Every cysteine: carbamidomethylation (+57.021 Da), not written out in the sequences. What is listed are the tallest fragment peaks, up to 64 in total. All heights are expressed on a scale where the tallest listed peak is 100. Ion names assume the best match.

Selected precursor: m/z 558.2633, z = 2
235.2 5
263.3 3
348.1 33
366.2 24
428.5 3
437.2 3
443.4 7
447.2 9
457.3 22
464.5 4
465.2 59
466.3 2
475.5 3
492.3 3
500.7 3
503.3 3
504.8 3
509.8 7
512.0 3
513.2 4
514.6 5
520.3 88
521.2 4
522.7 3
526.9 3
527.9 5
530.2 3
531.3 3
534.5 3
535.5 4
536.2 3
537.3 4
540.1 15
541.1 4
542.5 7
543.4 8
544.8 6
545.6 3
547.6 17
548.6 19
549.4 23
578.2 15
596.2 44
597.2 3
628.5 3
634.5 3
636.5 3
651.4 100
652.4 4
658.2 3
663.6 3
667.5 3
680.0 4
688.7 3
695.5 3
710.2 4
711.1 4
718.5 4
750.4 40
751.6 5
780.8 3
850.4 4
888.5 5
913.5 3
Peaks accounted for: 520.3: y4, 651.4: y5, 750.4: y6, 457.3: y7(2+), 366.2: b3, 465.2: b4, 596.2: b5, 503.3: y4-NH3, 348.1: b3-H2O, 447.2: b4-H2O, 578.2: b5-H2O, 437.2: a4, 549.4: parent-H2O(2+), 466.3: b4 M+1, 521.2: y4 M+1, 597.2: b5 M+1, 652.4: y5 M+1, 751.6: y6 M+1
Leading candidate: DSYVMPFTR [very strong, 99%]
PTMs: none
Calculated monoisotopic mass: 1114.5117 Da
Precursor error: +0.3 ppm
Backbone bonds with an ion: 4 of 8
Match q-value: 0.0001
Measured neutral mass: 1114.512 Da
Residues whose order the peaks leave open: D1-S2, P6-R9

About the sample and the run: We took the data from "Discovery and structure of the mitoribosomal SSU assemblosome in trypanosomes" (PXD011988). Source species: Trypanosoma brucei brucei TREU927. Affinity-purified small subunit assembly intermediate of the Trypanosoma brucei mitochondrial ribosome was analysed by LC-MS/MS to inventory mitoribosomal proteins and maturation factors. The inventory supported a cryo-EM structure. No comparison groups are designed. Digestion protease: trypsin. Analysis was carried out on LTQ Orbitrap Elite. Fragment tolerance: 0.5 m/z.